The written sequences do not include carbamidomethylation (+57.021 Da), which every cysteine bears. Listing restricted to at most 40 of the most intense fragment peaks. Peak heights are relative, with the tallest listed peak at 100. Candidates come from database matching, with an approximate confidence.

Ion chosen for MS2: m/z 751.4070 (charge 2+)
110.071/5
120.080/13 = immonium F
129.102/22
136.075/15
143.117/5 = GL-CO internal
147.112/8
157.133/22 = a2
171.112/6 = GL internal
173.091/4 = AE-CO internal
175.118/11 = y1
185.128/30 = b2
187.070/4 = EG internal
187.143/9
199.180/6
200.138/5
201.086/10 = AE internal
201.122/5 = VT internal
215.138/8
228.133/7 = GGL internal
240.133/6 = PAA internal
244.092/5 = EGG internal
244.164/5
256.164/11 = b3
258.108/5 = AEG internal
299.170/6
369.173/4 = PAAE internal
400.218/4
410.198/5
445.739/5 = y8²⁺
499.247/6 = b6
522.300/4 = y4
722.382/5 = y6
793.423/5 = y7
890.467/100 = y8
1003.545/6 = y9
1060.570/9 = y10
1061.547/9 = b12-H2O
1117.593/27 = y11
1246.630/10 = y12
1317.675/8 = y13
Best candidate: ALAEGGLPAAEVTFR
Assignment confidence: secure
Mods: none
Molecular formula: C67H108N18O21
Bonds covered: 10 of 14
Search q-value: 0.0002
Neutral mass: 1500.799 Da
Order not shown by the fragments: A1-L2, A10-E11, V12-F14

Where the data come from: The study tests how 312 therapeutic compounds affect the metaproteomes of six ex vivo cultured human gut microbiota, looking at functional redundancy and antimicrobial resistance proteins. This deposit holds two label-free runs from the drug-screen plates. Sample details: organism: human gut metagenome; material: feces (ex vivo cultured gut microbiota). Proteolytic enzyme: trypsin. Instrument used: Orbitrap Exploris 480. Fragmentation used: HCD.